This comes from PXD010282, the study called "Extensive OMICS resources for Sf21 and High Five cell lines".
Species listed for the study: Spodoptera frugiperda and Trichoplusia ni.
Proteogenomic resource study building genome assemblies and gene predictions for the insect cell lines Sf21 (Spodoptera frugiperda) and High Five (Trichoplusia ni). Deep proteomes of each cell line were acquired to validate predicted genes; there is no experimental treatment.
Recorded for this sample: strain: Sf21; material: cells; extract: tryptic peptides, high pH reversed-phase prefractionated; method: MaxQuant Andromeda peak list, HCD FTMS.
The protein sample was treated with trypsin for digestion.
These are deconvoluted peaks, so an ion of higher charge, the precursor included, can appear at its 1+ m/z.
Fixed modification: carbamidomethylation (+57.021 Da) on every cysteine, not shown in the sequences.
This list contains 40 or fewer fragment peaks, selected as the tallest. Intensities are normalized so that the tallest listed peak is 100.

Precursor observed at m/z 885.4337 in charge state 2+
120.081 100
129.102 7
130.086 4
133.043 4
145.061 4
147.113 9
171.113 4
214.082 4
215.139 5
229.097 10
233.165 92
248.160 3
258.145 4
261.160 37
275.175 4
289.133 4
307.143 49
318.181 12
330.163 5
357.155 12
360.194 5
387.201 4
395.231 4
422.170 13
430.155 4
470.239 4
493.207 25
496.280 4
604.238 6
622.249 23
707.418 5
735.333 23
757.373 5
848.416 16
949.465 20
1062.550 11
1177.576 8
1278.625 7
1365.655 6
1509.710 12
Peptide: FLGSSTDLTLLEADCK, probability 0.99
Mods: only the fixed ones; Formula: C76H124N18O28S; Calculated mass: 1768.8553 Da; Precursor error: -1.4 ppm; Bond coverage: 14 of 15; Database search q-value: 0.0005; Precursor neutral mass: 1768.853 Da
Fragment matches: y1 +K at 147.113, y2 +C at 307.143, y3 +D at 422.170, y4 +A at 493.207, y5 +E at 622.249, y6 +L at 735.333, y7 +L at 848.416, y8 +T at 949.465, y9 +L at 1062.550, y10 +D at 1177.576, y11 +T at 1278.625, y12 +S at 1365.655, y14 +GS at 1509.710, b2 +FL at 261.160, b3 +G at 318.181, y1-H2O at 129.102, y1-NH3 at 130.086, y2-H2O at 289.133, y5-H2O at 604.238, b4-H2O at 387.201, a2 at 233.165, int GS at 145.061, int LG at 171.113, int LT at 215.139, int LGS at 258.145, int TDL at 330.163, imm(F) at 120.081, imm(C(cam)) at 133.043